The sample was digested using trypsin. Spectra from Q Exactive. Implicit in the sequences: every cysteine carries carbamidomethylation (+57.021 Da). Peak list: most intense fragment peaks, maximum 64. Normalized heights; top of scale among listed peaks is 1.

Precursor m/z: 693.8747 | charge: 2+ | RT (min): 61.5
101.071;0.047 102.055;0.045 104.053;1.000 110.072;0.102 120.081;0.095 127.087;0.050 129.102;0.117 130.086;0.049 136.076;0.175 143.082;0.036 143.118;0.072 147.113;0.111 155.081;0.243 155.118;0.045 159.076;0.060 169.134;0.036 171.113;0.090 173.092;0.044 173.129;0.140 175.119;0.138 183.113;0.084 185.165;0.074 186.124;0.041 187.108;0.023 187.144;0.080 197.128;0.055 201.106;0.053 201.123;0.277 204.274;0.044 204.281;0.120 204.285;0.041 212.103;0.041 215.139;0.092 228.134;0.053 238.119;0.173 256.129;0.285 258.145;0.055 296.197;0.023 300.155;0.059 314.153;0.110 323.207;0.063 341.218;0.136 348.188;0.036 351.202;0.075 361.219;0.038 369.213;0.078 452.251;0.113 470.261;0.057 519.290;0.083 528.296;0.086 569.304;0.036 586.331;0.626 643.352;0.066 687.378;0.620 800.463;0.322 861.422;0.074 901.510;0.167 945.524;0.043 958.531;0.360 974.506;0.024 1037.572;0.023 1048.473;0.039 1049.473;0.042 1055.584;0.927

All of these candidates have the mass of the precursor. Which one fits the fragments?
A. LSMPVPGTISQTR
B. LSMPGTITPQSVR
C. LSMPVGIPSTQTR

B
b and y ion matches: 5 for A, 10 for B and 5 for C.

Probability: 99%
Peak annotations: imm(Q) at 101.071, imm(M) at 104.053, internal PG-CO at 127.087, internal PG at 155.081, internal GT at 159.076, a2 at 173.129, y1 at 175.119, b2-H2O at 183.113, internal SV at 187.108, internal TI-CO at 187.144, internal TI-H2O at 197.128, b2 at 201.123, internal TI at 215.139, internal PGT-H2O at 238.119, internal PGT at 256.129, b3-H2O at 314.153, y3 at 361.219, internal PGTI at 369.213, internal PGTIT at 470.261, y10-H2O++ at 519.290, y10++ at 528.296, y5-NH3 at 569.304, y5 at 586.331, y6 at 687.378, y7 at 800.463, y8 at 901.510, y9 at 958.531, y10-H2O at 1037.572, y10 at 1055.584